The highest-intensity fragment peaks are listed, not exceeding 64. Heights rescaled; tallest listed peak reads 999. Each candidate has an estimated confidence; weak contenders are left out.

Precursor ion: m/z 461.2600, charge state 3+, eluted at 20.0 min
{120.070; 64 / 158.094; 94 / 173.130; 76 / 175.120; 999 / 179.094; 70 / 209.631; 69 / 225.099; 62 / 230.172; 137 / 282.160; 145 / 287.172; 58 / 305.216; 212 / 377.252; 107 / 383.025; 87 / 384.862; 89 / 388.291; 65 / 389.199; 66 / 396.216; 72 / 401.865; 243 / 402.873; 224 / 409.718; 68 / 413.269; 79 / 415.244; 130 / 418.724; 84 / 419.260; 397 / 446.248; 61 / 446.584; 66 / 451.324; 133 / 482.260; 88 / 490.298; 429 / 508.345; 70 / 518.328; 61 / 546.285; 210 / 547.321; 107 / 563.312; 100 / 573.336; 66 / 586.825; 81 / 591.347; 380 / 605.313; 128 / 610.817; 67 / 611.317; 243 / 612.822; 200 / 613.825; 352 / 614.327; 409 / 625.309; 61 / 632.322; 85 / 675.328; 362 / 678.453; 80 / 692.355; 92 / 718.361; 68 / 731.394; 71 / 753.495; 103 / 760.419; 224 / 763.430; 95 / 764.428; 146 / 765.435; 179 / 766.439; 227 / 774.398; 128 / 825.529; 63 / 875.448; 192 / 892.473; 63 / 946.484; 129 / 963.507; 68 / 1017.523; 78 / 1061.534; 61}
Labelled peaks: y1 175.120 | y4 563.312 | y4++ 282.160 | y5 692.355 | y6++ 396.216 | y7 892.473 | y8 963.507 | y8++ 482.260 | b1 419.260 | b2 490.298 | b3 591.347 | y1-NH3 158.094 | y3-NH3 415.244 | y4-NH3 546.285 | y5-NH3 675.328 | y6-NH3 774.398 | y7-NH3 875.448 | y8-NH3 946.484 | b3-H2O 573.336 | internal-MTR 389.199 | whole tag 305.216
Likeliest peptide: [TMTpro]-NATVEMTRR, probability 0.99
Mods: a TMTpro tag on the N-terminus | Calculated monoisotopic mass: 1380.7468 Da | Share of listed intensity explained: 46% | Bonds covered: 6 of 8 | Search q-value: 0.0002 | Order not shown by the fragments: M6-R8

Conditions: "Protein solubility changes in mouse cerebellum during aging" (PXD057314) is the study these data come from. Material from Mus musculus was analysed. Recorded for this sample: run type: fraction series; material: cerebellum; fraction: 54. Protein cleavage by trypsin. Mass spectrometer Orbitrap Exploris 480, fragmentation HCD.